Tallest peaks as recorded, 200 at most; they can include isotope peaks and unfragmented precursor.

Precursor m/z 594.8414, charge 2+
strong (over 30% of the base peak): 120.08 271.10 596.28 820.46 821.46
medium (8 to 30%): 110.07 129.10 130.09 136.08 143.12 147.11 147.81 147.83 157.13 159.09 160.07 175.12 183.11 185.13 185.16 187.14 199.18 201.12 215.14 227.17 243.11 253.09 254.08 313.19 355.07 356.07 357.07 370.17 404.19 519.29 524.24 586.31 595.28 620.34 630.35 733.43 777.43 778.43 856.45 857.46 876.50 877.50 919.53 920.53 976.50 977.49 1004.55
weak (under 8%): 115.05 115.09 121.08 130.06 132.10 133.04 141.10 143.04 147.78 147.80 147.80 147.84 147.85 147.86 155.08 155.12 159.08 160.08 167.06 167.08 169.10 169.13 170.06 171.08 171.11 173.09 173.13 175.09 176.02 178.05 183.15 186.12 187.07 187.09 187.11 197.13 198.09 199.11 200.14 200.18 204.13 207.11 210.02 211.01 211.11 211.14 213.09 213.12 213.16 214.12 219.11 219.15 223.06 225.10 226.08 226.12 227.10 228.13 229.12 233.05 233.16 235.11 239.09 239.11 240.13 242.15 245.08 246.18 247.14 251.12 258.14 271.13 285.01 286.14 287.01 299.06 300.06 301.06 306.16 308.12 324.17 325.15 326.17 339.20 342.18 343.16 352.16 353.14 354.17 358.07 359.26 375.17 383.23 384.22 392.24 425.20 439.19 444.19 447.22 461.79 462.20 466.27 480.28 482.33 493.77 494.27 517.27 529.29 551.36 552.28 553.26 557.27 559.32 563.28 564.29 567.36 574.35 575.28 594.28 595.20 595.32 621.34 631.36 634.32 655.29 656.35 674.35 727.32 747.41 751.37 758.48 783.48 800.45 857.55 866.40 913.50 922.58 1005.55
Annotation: 175.12 = y1 +R, 404.19 = y4 +GGS[Formyl], 517.27 = y5 +L, 630.35 = y6 +L, 777.43 = y7 +F, 876.50 = y8 +V, 1004.55 = y9 +Q, 185.13 = b2 +AI, 313.19 = b3 +Q, 559.32 = b5 +VF, 493.77 = y9-18^2, 157.13 = a2, 120.08 = imm. F, 121.08 = imm. F iso1, 494.27 = y9-18^2 iso1, 631.36 = y6 iso1, 778.43 = y7 iso1, 877.50 = y8 iso1, 1005.55 = y9 iso1
Sequences that fit:
  AIQVFLLGGS[Formyl]R [70%]

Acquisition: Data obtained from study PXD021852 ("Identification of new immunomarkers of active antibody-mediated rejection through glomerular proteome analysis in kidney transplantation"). Source species: Homo sapiens. Recorded for this sample: material: laser-microdissected glomeruli from FFPE kidney allograft biopsy. The protease here was trypsin. Instrument = Orbitrap Fusion Lumos.